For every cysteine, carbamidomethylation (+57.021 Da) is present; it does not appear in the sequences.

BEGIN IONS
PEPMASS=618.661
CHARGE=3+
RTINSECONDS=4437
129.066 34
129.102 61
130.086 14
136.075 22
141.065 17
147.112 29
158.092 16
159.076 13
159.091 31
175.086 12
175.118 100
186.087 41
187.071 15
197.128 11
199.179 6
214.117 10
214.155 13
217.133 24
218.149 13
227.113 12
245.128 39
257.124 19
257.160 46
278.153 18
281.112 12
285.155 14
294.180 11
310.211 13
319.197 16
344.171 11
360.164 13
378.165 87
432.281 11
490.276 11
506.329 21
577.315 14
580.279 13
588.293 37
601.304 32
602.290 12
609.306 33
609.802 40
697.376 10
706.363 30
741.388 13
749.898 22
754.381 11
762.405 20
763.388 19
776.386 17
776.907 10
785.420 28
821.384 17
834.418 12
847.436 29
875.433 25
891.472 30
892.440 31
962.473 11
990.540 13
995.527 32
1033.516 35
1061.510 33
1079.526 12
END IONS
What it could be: unidentified
Precursor neutral mass: 1852.961 Da

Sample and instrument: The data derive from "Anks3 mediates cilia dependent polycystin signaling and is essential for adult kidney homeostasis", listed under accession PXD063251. Sampled organism(s): Mus musculus. Sample conditions: strain: Pkd1 flox/flox; Pax8rtTA; TetOCre; material: primary kidney cell culture; extract: anti-Anks3 immunoprecipitate, 75 kDa gel band. The digest was prepared with trypsin. For these measurements the instrument was Q Exactive Plus.